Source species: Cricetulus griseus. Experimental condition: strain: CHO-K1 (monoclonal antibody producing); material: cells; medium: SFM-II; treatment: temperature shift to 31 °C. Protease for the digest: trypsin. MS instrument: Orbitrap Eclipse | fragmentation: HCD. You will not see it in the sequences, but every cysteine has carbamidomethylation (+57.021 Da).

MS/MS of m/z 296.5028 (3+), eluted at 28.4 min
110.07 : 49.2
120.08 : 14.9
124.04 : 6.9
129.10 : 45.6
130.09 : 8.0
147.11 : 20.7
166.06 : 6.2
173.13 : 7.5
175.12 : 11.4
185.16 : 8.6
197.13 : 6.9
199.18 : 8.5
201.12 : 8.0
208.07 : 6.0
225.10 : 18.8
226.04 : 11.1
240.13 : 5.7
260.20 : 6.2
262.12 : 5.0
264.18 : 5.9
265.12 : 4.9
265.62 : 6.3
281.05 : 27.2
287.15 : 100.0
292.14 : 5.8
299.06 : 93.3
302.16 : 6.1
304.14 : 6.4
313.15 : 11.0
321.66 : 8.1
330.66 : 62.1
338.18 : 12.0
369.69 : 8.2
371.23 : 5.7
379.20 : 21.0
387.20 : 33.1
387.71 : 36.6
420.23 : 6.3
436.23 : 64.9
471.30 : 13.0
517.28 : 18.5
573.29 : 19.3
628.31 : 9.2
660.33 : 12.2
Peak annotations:
  147.11 y1
  260.20 y2
  420.23 y3
  517.28 y4
  387.71 y6++
  371.23 b3
  628.31 b5
  129.10 y1-H2O
  130.09 y1-NH3
  379.20 y6-NH3++
Ranked matches:
  LKEPCLK	98%
Formula: C39H70N10O11S | Calculated monoisotopic mass: 886.4946 Da | Mass error: -9.1 ppm | Matched intensity: 21% | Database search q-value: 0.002